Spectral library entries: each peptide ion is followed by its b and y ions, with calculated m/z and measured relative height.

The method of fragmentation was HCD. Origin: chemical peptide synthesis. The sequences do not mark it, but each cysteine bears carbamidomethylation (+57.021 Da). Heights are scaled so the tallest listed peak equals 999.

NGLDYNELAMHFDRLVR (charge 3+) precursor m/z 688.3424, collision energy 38
172.0717  919 "b2" | 175.1190  999 "y1" |
285.1557  390 "b3" | 387.2714  290 "y3" |
471.7670  80 "y7(2+)" | 537.2873  80 "y8(2+)" |
543.3726  549 "y4" | 572.8058  400 "y9(2+)" |
629.3479  559 "y10(2+)" | 658.3995  50 "y5" |
693.8691  360 "y11(2+)" | 750.8906  789 "y12(2+)" |
832.4223  899 "y13(2+)" | 889.9358  879 "y14(2+)" |
946.4778  200 "y15(2+)" | 974.9885  180 "y16(2+)"

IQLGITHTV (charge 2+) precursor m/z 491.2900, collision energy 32
110.0706  120 "imm(H)" | 219.1339  60 "y2" |
242.1499  999 "b2" | 355.2340  70 "b3" |
356.1928  350 "y3" | 412.2554  30 "b4" |
457.2405  350 "y4" | 525.3395  20 "b5" |
570.3246  60 "y5" | 627.3461  440 "y6" |
740.4301  849 "y7" | 868.4887  70 "y8"

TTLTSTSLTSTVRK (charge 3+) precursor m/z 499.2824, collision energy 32
147.1128  70 "y1" | 203.1026  559 "b2" |
252.1686  30 "y4(2+)" | 295.6847  50 "y5(2+)" |
303.2139  80 "y2" | 316.1867  50 "b3" |
346.2085  110 "y6(2+)" | 402.2823  90 "y3" |
402.7505  60 "y7(2+)" | 417.2344  40 "b4" |
446.2665  130 "y8(2+)" | 496.7904  230 "y9(2+)" |
503.3300  210 "y4" | 540.3064  450 "y10(2+)" |
590.3621  649 "y5" | 590.8303  759 "y11(2+)" |
647.3723  490 "y12(2+)" | 691.4097  999 "y6" |
697.8961  70 "y13(2+)" | 804.4938  290 "y7" |
891.5258  380 "y8" | 992.5735  190 "y9" |
1079.6055  310 "y10" | 1180.6532  90 "y11"

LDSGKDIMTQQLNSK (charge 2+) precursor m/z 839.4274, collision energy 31
147.1128  190 "y1" | 229.1183  210 "b2" |
234.1448  330 "y2" | 348.1878  529 "y3" |
373.1718  40 "b4" | 461.2718  300 "y4" |
501.2667  200 "b5" | 589.3304  240 "y5" |
609.2952  50 "b11(2+)" | 616.2937  450 "b6" |
653.3452  140 "y11(2+)" | 681.8559  140 "y12(2+)" |
717.3890  250 "y6" | 725.3719  999 "y13(2+)" |
729.3777  330 "b7" | 766.3747  50 "b14(2+)" |
782.8854  300 "y14(2+)" | 818.4366  529 "y7" |
860.4182  230 "b8" | 949.4772  759 "y8" |
961.4659  50 "b9" | 1062.5612  340 "y9" |
1089.5245  130 "b10" | 1177.5881  639 "y10" |
1217.5830  70 "b11" | 1330.6671  50 "b12"

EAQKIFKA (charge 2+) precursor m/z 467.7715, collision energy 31
201.0870  200 "b2" | 218.1499  999 "y2" |
329.1456  270 "b3" | 365.2183  589 "y3" |
403.2502  270 "y7(2+)" | 423.2476  609 "b7(2+)" |
478.3024  260 "y4" | 570.3246  210 "b5" |
606.3973  490 "y5" | 734.4559  240 "y6"

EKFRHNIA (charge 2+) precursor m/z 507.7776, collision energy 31
203.1390  131 "y2" | 349.6903  119 "b5(2+)" |
406.7117  785 "b6(2+)" | 443.2563  250 "y7(2+)" |
454.2408  547 "y4" | 463.2538  523 "b7(2+)" |
561.3143  166 "b4" | 610.3420  155 "y5" |
698.3733  250 "b5" | 757.4104  999 "y6" |
812.4162  250 "b6"

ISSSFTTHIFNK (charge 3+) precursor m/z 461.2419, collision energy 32
147.1128  599 "y1" | 201.1234  519 "b2" |
261.1557  669 "y2" | 329.6872  100 "y5(2+)" |
380.2110  160 "y6(2+)" | 408.2242  839 "y3" |
430.7349  270 "y7(2+)" | 504.2691  509 "y8(2+)" |
521.3082  480 "y4" | 547.7851  599 "y9(2+)" |
591.3011  579 "y10(2+)" | 618.3064  10 "b11(2+)" |
634.8171  789 "y11(2+)" | 658.3671  559 "y5" |
759.4148  629 "y6" | 860.4625  999 "y7" |
1007.5309  410 "y8" | 1094.5629  270 "y9" |
1181.5950  20 "y10"